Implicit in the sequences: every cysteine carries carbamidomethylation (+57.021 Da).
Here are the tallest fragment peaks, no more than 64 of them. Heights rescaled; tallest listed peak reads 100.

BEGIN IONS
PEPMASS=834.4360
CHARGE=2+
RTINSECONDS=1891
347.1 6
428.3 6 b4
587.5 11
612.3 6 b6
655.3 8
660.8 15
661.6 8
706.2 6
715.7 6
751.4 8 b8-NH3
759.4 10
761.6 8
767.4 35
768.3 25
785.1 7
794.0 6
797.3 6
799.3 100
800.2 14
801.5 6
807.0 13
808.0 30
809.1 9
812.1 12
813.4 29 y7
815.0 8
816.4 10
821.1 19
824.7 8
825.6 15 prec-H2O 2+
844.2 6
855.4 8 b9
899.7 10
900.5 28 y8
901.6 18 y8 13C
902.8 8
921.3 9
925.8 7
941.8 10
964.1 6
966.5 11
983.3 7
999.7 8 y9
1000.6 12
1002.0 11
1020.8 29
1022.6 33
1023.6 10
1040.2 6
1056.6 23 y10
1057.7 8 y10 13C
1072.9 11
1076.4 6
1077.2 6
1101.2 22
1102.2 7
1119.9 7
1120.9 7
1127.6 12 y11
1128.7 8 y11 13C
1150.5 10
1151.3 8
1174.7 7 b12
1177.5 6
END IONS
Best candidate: INAELAGVSGYVAFEK
Confidence: 90%
Mods: none
Theoretical neutral mass: 1666.8566 Da
Error: +0.5 ppm
Share of listed intensity explained: 22%
Backbone bonds with an ion: 7 of 15

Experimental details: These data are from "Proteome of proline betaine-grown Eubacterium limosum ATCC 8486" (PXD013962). The sample is from Eubacterium limosum. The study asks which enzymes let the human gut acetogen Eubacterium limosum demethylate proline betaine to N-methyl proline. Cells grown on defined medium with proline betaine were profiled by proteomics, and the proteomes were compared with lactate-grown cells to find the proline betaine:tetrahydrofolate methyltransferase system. Conditions of this sample: strain: ATCC 8486; material: cells; medium: defined medium with 50 mM proline betaine; treatment: growth substrate proline betaine. The peptides result from digestion with trypsin. The measurements were made on Orbitrap Fusion. Expect fragment mass errors of up to 0.5 m/z.